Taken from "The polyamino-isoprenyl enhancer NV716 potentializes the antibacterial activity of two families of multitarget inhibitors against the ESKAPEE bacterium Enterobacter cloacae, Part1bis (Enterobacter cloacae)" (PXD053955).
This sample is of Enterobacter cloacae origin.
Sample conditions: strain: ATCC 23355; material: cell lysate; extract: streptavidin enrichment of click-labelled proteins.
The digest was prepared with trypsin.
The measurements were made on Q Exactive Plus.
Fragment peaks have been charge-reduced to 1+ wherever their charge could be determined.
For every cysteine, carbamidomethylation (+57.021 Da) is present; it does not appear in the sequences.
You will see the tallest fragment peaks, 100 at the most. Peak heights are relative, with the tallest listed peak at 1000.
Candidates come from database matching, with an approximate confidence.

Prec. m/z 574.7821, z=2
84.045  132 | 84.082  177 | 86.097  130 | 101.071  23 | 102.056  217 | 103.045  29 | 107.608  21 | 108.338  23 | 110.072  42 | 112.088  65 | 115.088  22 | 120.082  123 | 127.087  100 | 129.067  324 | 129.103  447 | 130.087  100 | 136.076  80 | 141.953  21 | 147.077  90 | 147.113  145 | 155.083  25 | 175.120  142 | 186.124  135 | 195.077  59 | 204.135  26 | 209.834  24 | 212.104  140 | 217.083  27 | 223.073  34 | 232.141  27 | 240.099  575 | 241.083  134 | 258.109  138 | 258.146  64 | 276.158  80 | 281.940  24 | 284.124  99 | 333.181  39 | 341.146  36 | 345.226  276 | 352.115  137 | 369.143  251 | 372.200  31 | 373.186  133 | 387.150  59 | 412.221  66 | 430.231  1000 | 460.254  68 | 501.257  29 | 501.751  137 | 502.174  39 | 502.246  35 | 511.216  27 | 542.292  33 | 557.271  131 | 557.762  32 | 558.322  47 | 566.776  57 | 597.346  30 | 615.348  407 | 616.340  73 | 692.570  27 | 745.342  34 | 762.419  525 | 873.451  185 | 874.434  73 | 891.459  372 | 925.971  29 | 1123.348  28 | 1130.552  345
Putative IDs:
1) EQEFGKPGEK | 99%
Modifications: none
Formula: C50H77N13O18
Calculated mass: 1147.5510 Da
Matched intensity: 67%
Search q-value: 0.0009
From protein: Isoleucine--tRNA ligase (ileS, A0A7H8U9I7)
Location: 107-116
Observed mass: 1147.550 Da
Order not fixed by the main ion series: E1-Q2
Identified fragments: 84.045 [imm E-H2O], 84.082 [imm K-NH3], 101.071 [imm Q], 102.056 [a1+], 120.082 [imm F], 127.087 [PG-CO internal], 129.103 [y1-H2O+], 130.087 [y1-NH3+], 147.113 [y1+], 155.083 [PG internal], 186.124 [GK internal], 240.099 [b2-H2O+], 241.083 [b2-NH3+], 258.109 [b2+], 258.146 [y2-H2O+], 276.158 [y2+], 284.124 [PGE internal], 333.181 [y3+], 369.143 [b3-H2O+], 387.150 [b3+], 412.221 [y4-H2O+], 430.231 [y4+], 501.257 [y9-H2O++], 501.751 [y9-NH3++], 558.322 [y5+], 615.348 [y6+], 762.419 [y7+], 873.451 [y8-H2O+], 874.434 [y8-NH3+], 891.459 [y8+]